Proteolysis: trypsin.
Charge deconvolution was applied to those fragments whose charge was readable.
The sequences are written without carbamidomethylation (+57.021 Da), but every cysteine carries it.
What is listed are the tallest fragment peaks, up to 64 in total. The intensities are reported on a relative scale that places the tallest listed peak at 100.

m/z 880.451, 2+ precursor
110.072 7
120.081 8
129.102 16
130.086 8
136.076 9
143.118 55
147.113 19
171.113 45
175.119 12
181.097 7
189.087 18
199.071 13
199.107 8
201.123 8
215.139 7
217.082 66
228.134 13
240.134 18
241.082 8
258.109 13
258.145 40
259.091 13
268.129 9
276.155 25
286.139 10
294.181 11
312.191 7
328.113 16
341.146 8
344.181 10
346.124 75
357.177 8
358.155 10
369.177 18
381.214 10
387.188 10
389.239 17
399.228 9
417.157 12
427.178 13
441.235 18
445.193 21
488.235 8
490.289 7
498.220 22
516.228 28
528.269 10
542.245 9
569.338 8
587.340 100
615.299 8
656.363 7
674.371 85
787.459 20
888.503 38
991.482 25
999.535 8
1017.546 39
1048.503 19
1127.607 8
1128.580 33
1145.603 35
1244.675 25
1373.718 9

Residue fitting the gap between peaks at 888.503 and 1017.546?
The difference is 129.043, which corresponds to glutamate (E), residue mass 129.043.

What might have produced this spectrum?
- AVSEEVQETISPTIEK (confidence 99%)

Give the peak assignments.
129.102  y1-H2O
130.086  y1-NH3
143.118  a2
147.113  y1
171.113  b2
181.097  internal-PT-H2O
189.087  internal-SE-CO
199.071  internal-SE-H2O
199.107  internal-PT
201.123  internal-IS
215.139  internal-TI
217.082  internal-SE
228.134  internal-VQ
240.134  b3-H2O
241.082  internal-EE-H2O
258.109  internal-QE
258.145  b3
259.091  internal-EE
268.129  internal-SPT-H2O
276.155  y2
286.139  internal-SPT
294.181  internal-PTI-H2O
312.191  internal-PTI
328.113  internal-SEE-H2O
344.181  internal-ETI
346.124  internal-SEE
357.177  internal-EVQ
369.177  b4-H2O
387.188  b4
389.239  y3
441.235  internal-PTIE
445.193  internal-VSEE
488.235  a5
490.289  y4
498.220  b5-H2O
516.228  b5
587.340  y5
615.299  b6
656.363  y6-H2O
674.371  y6
787.459  y7
888.503  y8
999.535  y9-H2O
1017.546  y9
1128.580  y10-NH3
1145.603  y10
1244.675  y11
1373.718  y12

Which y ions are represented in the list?
y1, y2, y3, y4, y5, y6, y7, y8, y9, y10, y11 and y12.

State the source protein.
Dynein light chain Tctex-type protein 2B-like (LOC118262829, A0A2H1V0D8, Spodoptera frugiperda), residues 16 to 31.

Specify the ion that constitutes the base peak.
At m/z 587.340 the ion is y5, which denotes the last 5 residues (PTIEK), charge 1+.

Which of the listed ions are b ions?
b2, b3, b4, b5 and b6.